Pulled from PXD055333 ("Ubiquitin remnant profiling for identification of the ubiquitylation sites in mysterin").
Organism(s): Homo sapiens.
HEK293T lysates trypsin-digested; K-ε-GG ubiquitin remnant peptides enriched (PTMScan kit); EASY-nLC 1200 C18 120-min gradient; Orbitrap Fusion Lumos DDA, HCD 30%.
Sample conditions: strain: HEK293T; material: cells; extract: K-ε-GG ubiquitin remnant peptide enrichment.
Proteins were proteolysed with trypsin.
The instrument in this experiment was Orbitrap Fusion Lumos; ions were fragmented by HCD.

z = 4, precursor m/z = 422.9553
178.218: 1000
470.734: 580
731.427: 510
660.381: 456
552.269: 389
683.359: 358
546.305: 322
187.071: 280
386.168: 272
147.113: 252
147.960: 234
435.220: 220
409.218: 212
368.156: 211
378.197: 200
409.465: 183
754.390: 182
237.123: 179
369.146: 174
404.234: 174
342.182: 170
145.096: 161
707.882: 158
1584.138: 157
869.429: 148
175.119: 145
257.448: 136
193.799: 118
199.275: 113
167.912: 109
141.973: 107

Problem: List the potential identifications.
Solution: {"QAGEVTYADAHK[+114.0429]ER": "very strong"}

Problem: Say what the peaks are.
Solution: 175.119 (y1); 187.071 (GE internal); 342.182 (y4++); 368.156 (b4-H2O); 369.146 (b4-NH3); 386.168 (b4); 435.220 (y6++); 470.734 (y7++); 546.305 (y3); 552.269 (y8++); 683.359 (y4); 754.390 (y5); 869.429 (y6)

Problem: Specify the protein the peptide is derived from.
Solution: Serine/arginine-rich splicing factor 6 (SRSF6, Q13247), residues 132 to 145.

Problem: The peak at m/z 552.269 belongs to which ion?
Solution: m/z 552.269 is due to y8++, that is, the last 8 residues (YADAHKER), charge 2+.